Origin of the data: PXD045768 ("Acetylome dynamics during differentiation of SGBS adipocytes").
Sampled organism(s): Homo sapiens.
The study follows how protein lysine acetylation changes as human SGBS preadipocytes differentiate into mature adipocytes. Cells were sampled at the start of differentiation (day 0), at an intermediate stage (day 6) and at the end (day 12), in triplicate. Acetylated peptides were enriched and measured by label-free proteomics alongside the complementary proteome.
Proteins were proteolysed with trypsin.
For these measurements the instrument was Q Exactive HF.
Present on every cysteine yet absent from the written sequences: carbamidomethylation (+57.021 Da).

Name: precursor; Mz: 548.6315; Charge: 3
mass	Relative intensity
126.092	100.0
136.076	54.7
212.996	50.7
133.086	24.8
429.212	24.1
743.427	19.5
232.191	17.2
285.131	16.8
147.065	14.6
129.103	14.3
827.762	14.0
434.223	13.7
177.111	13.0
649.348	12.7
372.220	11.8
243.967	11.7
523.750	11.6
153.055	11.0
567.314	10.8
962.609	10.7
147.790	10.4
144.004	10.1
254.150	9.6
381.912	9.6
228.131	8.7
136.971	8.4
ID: HFPLATYAPVISAEK
Reliability: 0.85
Modified residues: none | Chemical formula: C78H118N18O21 | Mass error: +0.5 ppm | Intensity explained: 28% | Neutral mass: 1642.873 Da | Peptide ends: one end was not made by the enzyme | Order not fixed by the main ion series: H1-F2, P3-A8, P9-I11, A13-K15
Marked peaks: 129.103 [y1-18], 136.076 [immonium Y], 285.131 [b2], 372.220 [y7^2], 434.223 [y4], 649.348 [b12^2], 743.427 [y7]